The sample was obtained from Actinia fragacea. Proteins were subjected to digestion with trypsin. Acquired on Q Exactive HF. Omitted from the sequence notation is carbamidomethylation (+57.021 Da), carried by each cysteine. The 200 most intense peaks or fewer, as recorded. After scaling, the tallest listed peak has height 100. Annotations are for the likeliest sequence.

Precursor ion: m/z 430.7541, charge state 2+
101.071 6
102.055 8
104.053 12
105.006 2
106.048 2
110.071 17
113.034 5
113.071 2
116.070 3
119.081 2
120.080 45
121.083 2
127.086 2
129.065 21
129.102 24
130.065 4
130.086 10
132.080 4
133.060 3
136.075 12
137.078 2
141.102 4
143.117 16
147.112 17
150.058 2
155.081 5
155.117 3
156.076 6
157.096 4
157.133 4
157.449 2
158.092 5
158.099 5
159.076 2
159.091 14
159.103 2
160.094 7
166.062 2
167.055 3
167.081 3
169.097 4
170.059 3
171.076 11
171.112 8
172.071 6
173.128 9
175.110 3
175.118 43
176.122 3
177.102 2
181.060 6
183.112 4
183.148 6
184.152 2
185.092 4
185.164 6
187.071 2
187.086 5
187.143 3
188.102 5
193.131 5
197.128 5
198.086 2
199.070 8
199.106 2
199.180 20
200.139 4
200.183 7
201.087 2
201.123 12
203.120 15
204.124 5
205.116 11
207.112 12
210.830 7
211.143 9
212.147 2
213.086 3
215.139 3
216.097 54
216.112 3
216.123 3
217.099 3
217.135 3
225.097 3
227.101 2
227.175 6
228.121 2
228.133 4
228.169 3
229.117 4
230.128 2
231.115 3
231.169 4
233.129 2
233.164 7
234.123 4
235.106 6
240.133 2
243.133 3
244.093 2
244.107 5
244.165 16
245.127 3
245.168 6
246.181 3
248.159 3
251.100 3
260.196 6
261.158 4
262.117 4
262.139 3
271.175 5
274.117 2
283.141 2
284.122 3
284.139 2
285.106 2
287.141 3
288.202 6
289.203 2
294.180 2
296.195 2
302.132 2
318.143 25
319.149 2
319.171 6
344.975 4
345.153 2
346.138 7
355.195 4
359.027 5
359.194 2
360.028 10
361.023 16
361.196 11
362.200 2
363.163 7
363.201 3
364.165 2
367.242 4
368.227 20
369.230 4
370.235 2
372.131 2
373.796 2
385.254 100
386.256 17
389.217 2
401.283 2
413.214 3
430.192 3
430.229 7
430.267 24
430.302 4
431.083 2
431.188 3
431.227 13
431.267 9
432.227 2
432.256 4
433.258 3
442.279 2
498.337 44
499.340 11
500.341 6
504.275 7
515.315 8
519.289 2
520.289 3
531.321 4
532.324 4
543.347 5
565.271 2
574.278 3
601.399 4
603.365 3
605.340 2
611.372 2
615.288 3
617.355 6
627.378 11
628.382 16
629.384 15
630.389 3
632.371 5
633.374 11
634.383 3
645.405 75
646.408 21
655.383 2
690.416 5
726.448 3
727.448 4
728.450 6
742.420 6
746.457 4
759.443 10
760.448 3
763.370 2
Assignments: y1 +R 175.118, y2 +L 288.202, y3 +P 385.254, y4 +L 498.337, y5 +F 645.405, y6 +N 759.443, b2 +TN 216.097, b3 +F 363.163, y1-NH3 158.092, y2-NH3 271.175, y3-H2O 367.242, y3-NH3 368.227, y5-NH3 628.382, y6-NH3 742.420, b2-H2O 198.086, b2-NH3 199.070, b3-H2O 345.153, b3-NH3 346.138, a2 188.102, internal-LP-CO 183.148, internal-LP 211.143, internal-FL-CO 233.164, internal-NF-CO 234.123, internal-FL 261.158, internal-NF 262.117, immonium F 120.080, immonium F iso1 121.083, y1 iso1 176.122, internal-LP-CO iso1 184.152, internal-LP iso1 212.147, b2 iso1 217.099, y2 iso1 289.203, b3 iso1 364.165, y3-NH3 iso1 369.230, y3 iso1 386.256, y4 iso1 499.340, y4 iso2 500.341, y5 iso1 646.408, y6 iso1 760.448
First choice: TNFLPLR
Certainty: 0.99
Also possible: none found
PTMs: none
Precursor mass error: +2.4 ppm
Share of listed intensity explained: 40%
Backbone bonds with an ion: 6 of 6
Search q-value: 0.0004
Termini: one end was not made by the enzyme
Order taken from the database: none